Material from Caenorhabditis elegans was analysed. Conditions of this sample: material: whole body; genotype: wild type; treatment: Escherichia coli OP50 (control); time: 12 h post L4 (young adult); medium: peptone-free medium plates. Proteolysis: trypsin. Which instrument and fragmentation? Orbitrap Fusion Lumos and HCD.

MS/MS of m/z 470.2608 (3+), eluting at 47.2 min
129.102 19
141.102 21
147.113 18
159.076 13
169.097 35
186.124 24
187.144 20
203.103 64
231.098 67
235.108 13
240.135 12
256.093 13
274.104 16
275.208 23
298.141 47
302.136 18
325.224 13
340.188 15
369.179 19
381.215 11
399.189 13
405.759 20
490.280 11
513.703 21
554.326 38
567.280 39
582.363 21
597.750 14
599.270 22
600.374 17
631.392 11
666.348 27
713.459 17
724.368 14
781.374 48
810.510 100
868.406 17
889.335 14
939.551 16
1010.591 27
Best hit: TEAPAEPLEPVKK (confidence 99%)
PTMs: none | Precursor mass error: -0.3 ppm | Backbone bonds with an ion: 9 of 12 | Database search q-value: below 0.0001 | Source protein: Heat shock protein 110 (hsp-110, Q05036) | Protein positions: 521-533 | Protein's organism: Caenorhabditis elegans | Precursor neutral mass: 1407.761 Da | Order not shown by the fragments: T1-E2, E9-V11
What each peak is: 129.102 y1-H2O | 141.102 internal AP-CO | 147.113 y1 | 169.097 internal AP | 203.103 a2 | 231.098 b2 | 240.135 internal APA | 275.208 y2 | 298.141 internal EAP | 302.136 b3 | 325.224 internal PVK | 340.188 internal EPL | 369.179 internal EAPA | 399.189 b4 | 405.759 y7^2 | 554.326 y10^2 | 582.363 y5-H2O | 599.270 b6 | 600.374 y5 | 713.459 y6 | 810.510 y7 | 939.551 y8 | 1010.591 y9
Another precursor seems to contribute: ASDVADSFK/2 at m/z 470.22, with 159.076 b2 | 274.104 b3 | 381.215 y3 | 567.280 y5 | 666.348 y6 | 781.374 y7 | 868.406 y8